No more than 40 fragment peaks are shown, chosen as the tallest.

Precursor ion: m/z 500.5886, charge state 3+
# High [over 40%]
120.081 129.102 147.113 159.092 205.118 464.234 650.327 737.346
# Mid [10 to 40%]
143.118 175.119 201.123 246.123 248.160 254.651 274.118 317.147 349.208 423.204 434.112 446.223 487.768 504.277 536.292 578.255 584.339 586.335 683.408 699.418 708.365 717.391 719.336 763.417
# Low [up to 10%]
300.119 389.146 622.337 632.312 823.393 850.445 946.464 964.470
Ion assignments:
- 737.346: y6
- 650.327: b6
- 120.081: imm(F)
- 464.234: y4
- 129.102: y1-H2O
- 147.113: y1
- 159.092: imm(W)
- 349.208: y3
- 246.123: internal-SW-CO
- 586.335: b6-CH4SO
- 248.160: y2
- 274.118: internal-SW
- 201.123: internal-LS
- 763.417: b7
- 317.147: y5-NH3²⁺
- 536.292: b4
- 699.418: b7-CH4SO
- 719.336: y6-H2O
- 446.223: y4-H2O
- 423.204: b3
- 622.337: a6
- 389.146: internal-SWD
- 850.445: b8
- 964.470: y9
- 946.464: y9-H2O
Best hit: KM(ox)FIGGLSWDTTK, probability 0.99
Chemical formula: C68H106N16O20S
Calculated mass: 1498.7490 Da
Matched intensity: 74%
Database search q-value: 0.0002
Precursor neutral mass: 1498.744 Da
Peptide ends: one end was not made by the enzyme
Stretches of unproven order: K1-F3

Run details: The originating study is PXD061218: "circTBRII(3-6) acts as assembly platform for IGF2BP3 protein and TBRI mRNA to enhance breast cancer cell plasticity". The sample is from Homo sapiens. Recorded for this sample: strain: MDA-MB-231; material: cell lysate; extract: RNA pull-down with biotinylated antisense probe, on-bead tryptic digest. The digest was prepared with trypsin. Mass spectrometer: Orbitrap Exploris 480. Fragmentation method: HCD.